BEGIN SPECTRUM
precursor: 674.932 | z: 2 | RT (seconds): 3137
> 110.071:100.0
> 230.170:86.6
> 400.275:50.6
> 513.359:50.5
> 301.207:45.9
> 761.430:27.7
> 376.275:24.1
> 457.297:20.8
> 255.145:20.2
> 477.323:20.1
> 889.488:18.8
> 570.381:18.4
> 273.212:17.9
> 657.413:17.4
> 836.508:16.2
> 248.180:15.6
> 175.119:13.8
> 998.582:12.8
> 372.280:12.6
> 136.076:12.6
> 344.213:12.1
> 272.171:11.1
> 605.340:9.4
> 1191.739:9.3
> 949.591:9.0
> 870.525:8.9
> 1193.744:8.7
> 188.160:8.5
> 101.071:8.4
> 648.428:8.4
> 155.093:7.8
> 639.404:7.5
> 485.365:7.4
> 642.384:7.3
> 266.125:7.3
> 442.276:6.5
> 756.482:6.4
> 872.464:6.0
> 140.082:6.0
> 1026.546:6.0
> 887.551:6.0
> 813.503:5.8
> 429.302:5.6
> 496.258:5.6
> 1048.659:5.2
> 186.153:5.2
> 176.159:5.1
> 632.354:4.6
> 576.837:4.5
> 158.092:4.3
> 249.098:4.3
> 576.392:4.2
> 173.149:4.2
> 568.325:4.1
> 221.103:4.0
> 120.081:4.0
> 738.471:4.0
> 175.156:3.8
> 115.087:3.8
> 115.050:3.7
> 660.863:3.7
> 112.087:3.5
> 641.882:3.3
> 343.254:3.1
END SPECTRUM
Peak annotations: [(376.275, "y1 +K[TMT6plex]"), (477.323, "y2 +T"), (576.392, "y3 +V"), (836.508, "y5 +YP"), (949.591, "y6 +L"), (1048.659, "y7 +V"), (301.207, "b1 +[TMT6plex]-A"), (400.275, "b2 +V"), (513.359, "b3 +L"), (273.212, "a1"), (372.280, "a2"), (485.365, "a3"), (136.076, "imm(Y)"), (230.170, "whole tag")]
What it could be:
1. [TMT6plex]-AVLYPVTK[TMT6plex]	99%
PTMs: a TMT 6/10/11-plex tag on the N-terminus and a TMT 6/10/11-plex tag on K8 | Theoretical neutral mass: 1347.8532 Da | Backbone bonds with an ion: 6 of 7 | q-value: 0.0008 | From protein: Rho-related GTP-binding protein RhoG (rhogd, I3KXP1) | Protein's organism: Oreochromis niloticus | Measured neutral mass: 1347.849 Da

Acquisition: The sample was taken from Oreochromis niloticus niloticus. Experimental condition: fraction: 10. Proteins were proteolysed with trypsin. The mass spectrometer used was Q Exactive, with HCD as the fragmentation method.